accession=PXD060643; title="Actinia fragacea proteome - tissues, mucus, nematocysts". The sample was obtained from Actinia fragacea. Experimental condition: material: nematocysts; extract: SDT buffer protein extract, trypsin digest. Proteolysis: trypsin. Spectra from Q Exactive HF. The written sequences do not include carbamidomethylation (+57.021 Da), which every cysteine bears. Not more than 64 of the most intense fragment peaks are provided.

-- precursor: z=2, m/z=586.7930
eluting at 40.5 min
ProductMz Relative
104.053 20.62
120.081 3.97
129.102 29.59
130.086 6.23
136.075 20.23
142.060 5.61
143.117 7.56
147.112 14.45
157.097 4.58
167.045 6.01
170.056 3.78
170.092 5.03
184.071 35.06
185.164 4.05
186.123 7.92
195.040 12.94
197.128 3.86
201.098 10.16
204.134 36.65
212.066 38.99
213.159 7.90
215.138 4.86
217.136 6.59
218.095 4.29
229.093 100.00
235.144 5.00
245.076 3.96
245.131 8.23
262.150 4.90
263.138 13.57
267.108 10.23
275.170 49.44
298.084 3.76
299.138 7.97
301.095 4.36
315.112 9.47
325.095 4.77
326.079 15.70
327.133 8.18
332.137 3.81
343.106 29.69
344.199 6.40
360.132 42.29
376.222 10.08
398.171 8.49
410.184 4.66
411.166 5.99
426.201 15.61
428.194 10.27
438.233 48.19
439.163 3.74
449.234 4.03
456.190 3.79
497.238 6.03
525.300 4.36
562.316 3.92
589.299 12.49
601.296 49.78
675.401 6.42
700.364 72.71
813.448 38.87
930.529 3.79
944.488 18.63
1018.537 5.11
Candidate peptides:
  NNMIVYYAGK (99%)
Mods: none | Monoisotopic mass: 1171.5696 Da | Intensity explained: 77% | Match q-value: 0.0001
Fragment matches: 147.112 y1 +K, 204.134 y2 +G, 275.170 y3 +A, 438.233 y4 +Y, 601.296 y5 +Y, 700.364 y6 +V, 813.448 y7 +I, 944.488 y8 +M, 229.093 b2 +NN, 360.132 b3 +M, 129.102 y1-H2O, 130.086 y1-NH3, 186.123 y2-H2O, 212.066 b2-NH3, 343.106 b3-NH3, 456.190 b4-NH3, 201.098 a2, 332.137 a3, 185.164 int. IV-CO, 213.159 int. IV, 217.136 int. MI-CO, 235.144 int. VY-CO, 245.131 int. MI, 263.138 int. VY, 299.138 int. YY-CO, 327.133 int. YY, 344.199 int. MIV, 376.222 int. IVY, 398.171 int. YYA, 426.201 int. VYY, 497.238 int. VYYA, 104.053 immonium M, 136.075 immonium Y